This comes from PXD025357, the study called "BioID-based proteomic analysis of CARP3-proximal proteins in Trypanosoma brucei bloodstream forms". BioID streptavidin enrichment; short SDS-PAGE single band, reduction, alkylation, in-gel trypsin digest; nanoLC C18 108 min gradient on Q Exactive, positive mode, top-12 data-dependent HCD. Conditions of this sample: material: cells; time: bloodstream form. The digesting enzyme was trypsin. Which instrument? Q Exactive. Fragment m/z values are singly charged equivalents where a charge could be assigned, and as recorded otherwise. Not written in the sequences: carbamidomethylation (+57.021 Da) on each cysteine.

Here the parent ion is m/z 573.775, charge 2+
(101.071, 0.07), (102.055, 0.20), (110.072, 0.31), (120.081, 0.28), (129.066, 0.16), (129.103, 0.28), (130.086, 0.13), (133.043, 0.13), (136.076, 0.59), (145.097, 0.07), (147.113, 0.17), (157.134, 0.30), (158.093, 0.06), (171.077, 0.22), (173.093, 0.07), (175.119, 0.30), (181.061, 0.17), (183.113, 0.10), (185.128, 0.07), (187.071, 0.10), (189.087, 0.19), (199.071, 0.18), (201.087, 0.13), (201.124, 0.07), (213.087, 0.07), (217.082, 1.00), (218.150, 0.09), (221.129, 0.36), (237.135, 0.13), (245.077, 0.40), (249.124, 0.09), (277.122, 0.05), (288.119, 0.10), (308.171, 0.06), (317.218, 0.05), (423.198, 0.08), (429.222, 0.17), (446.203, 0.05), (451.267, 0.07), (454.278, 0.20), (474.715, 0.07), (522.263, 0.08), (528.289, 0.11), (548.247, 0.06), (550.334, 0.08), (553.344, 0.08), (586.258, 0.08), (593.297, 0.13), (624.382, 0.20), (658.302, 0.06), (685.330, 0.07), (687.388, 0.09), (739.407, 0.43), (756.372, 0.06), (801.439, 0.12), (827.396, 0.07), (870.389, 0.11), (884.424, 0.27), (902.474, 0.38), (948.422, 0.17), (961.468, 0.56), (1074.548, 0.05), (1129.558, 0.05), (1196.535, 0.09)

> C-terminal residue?
K (lysine).

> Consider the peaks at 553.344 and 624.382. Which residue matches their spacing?
A difference of 71.038 is observed; it matches alanine (A), residue mass 71.037.

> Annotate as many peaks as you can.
[(147.113, "y1"), (218.150, "y2"), (317.218, "y3"), (454.278, "y4"), (553.344, "y5"), (624.382, "y6"), (739.407, "y7"), (902.474, "y8"), (245.077, "b2"), (129.103, "y1-H2O"), (130.086, "y1-NH3"), (201.124, "y2-NH3"), (217.082, "a2"), (308.171, "internal-AVH"), (423.198, "internal-DAVH"), (102.055, "Imm-E"), (110.072, "Imm-H"), (136.076, "Imm-Y")]

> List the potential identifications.
DEYDAVHVAK
Confidence: 0.99

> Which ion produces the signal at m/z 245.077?
m/z 245.077 = b2; the first 2 residues (DE), charge 1+.